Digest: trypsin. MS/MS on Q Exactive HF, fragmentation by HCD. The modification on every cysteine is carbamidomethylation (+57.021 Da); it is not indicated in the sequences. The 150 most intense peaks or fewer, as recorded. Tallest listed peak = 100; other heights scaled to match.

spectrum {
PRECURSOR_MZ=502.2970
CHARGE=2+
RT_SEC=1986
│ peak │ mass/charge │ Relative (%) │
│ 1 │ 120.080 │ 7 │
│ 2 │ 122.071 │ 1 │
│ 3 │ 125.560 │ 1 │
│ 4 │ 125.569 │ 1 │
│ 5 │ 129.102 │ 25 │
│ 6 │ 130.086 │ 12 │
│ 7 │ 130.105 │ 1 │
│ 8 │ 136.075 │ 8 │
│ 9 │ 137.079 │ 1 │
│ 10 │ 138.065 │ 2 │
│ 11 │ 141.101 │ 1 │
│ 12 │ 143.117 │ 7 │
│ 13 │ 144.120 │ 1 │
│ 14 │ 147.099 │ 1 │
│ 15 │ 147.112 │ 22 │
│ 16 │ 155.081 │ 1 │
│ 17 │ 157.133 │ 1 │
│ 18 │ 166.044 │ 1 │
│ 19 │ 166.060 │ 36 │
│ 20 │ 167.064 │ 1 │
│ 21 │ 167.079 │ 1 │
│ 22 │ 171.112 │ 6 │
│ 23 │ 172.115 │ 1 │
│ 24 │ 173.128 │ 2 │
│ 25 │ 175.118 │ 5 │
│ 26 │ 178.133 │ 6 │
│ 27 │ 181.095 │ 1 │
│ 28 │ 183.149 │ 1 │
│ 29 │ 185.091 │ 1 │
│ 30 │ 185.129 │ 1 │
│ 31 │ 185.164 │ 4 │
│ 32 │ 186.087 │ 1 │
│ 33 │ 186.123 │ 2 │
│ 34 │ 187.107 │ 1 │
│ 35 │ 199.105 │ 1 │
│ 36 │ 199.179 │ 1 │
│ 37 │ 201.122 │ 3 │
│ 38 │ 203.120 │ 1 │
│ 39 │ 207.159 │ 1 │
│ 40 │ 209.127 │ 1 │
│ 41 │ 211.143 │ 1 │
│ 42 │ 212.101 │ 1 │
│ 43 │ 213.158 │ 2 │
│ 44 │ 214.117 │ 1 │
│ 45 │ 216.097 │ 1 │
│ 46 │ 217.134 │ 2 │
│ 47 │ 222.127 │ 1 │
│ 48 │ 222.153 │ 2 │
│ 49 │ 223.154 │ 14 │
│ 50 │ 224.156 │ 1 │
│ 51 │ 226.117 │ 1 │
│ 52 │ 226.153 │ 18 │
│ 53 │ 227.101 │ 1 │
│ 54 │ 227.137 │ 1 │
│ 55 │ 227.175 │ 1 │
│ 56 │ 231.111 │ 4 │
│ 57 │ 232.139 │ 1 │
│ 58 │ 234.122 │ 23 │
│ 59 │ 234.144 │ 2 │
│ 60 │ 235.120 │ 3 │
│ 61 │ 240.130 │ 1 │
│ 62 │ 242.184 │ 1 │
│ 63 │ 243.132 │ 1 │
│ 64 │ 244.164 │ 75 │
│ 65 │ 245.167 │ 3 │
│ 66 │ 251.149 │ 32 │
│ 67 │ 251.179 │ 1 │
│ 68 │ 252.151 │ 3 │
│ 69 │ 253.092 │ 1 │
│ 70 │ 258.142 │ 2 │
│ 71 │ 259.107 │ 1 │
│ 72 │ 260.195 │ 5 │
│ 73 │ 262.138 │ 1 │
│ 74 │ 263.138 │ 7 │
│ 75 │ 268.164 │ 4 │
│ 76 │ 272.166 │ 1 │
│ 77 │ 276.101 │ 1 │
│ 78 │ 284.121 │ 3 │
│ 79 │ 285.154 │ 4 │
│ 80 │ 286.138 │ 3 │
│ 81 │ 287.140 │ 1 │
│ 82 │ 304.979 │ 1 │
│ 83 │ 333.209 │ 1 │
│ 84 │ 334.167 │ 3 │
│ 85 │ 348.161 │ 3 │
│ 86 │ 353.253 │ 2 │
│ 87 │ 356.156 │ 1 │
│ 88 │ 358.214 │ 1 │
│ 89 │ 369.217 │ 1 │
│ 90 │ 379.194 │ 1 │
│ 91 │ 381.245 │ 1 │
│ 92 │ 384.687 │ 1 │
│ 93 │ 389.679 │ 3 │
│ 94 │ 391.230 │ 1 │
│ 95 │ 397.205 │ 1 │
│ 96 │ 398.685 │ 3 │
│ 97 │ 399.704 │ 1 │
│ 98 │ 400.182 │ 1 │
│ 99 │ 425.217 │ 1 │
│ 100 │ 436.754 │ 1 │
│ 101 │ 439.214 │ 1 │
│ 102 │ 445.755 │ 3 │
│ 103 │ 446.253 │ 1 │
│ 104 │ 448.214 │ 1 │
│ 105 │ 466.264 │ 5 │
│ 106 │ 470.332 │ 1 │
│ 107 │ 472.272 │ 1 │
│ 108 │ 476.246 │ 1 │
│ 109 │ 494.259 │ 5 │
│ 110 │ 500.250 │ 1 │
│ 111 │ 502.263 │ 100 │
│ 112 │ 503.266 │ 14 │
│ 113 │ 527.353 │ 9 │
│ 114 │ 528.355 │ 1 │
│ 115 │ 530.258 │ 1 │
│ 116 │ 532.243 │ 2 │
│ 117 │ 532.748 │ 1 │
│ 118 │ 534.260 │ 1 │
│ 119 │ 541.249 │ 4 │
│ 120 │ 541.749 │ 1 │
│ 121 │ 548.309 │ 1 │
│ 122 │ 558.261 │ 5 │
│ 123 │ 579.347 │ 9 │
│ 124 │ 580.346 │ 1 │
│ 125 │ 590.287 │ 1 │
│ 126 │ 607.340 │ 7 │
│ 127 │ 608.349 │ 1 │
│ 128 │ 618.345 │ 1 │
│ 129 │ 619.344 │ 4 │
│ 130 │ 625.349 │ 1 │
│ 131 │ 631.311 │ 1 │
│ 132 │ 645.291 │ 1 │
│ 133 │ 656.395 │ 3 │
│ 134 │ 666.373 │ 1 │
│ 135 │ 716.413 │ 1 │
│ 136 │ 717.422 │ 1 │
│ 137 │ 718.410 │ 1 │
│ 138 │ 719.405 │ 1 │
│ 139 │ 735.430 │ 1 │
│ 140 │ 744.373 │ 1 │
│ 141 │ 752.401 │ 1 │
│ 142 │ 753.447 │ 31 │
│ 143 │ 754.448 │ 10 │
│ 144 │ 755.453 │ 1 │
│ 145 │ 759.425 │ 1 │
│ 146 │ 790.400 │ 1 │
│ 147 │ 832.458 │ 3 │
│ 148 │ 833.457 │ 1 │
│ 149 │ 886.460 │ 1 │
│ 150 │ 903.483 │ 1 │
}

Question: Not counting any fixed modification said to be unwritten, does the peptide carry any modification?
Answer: No, none to report.

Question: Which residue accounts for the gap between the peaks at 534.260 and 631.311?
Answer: Taking the difference yields 97.051, in agreement with proline (P), residue mass 97.053.

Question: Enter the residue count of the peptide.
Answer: Peptide length = 9 residues.

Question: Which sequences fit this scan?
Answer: {"IHPEGPLLK": "99%"}

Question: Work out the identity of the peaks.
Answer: {"251.15": "b2+", "753.45": "y7+", "129.10": "y1-H2O+", "147.11": "y1+", "223.15": "a2+", "130.09": "y1-NH3+", "754.45": "y7+ iso1", "527.35": "y5+", "607.34": "PEGPLL internal", "494.26": "PEGPL internal", "260.20": "y2+", "268.16": "GPL internal", "284.12": "PEG internal", "252.15": "b2+ iso1", "445.76": "y8++", "656.40": "y6+", "528.36": "y5+ iso1", "470.33": "y4+", "381.25": "GPLL internal", "242.18": "y2-H2O+", "608.35": "PEGPLL internal iso1", "735.43": "y7-H2O+", "534.26": "b5+", "224.16": "a2+ iso1", "631.31": "b6+", "446.25": "y8++ iso1", "755.45": "y7+ iso2", "397.21": "EGPL internal", "436.75": "y8-H2O++", "130.11": "y1-H2O+ iso1"}

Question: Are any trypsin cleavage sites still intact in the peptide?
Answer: The peptide contains none.

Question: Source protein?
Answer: Telomere length regulation protein TEL2 homolog (Telo2, Q9DC40), residues 417 to 425; number of other genes with the same peptide: 1.

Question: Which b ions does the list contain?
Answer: b2, b5 and b6.